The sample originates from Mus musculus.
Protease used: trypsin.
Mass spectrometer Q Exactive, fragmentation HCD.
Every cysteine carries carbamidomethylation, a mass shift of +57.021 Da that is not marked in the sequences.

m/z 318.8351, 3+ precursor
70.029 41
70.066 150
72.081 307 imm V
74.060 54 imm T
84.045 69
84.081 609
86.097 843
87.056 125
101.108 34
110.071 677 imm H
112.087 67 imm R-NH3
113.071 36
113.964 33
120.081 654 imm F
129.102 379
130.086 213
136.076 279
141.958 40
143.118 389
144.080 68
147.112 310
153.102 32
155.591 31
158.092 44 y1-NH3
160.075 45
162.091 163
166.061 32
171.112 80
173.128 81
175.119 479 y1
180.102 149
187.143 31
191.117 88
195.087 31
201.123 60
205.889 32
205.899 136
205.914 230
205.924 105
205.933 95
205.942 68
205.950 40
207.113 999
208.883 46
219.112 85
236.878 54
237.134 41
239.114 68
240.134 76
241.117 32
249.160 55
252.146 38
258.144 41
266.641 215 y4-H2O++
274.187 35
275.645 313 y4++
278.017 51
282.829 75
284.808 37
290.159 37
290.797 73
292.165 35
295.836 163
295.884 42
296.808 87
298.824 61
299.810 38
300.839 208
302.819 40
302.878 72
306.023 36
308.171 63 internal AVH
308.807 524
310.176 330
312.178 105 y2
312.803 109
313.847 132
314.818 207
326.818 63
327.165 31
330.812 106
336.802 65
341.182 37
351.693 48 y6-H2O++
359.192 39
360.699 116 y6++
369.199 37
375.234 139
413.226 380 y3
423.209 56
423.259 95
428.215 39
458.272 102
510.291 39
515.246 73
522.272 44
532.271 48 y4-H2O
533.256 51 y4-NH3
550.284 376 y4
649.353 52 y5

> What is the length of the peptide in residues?
It has 8 residues.

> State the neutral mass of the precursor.
Mass (neutral) 953.483 Da, computed as (m/z − 1.00728) × 3.

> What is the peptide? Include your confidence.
{"SFAVHTHR": 0.99}

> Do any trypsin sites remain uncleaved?
No missed cleavages.

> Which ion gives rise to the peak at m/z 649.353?
The ion y5 gives the peak at m/z 649.353; it corresponds to the last 5 residues (VHTHR), charge 1+.

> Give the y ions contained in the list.
y1, y2, y3, y4, y5 and y6.

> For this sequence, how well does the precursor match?
+0.3 ppm, based on a calculated m/z of 318.8350.